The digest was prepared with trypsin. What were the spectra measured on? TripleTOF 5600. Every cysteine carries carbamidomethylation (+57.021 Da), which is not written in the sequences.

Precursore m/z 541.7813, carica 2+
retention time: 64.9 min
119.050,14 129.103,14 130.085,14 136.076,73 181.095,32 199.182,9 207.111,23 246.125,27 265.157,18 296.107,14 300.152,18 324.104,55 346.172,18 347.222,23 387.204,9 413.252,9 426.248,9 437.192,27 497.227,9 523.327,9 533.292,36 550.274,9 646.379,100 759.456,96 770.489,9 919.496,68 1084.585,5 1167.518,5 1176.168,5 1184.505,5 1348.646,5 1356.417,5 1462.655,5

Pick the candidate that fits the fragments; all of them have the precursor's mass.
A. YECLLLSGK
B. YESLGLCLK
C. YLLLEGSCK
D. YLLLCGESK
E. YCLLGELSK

E, sequence YCLLGELSK. The b and y ion matches total 1 for A, 1 for B, 1 for C, 1 for D and 8 for E.

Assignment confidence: confident
Peak labels: 129.103 -> y1-H2O, 130.085 -> y1-NH3, 136.076 -> imm. Y, 296.107 -> a2, 324.104 -> b2, 347.222 -> y3, 437.192 -> b3, 533.292 -> y5, 550.274 -> b4, 646.379 -> y6, 759.456 -> y7, 919.496 -> y8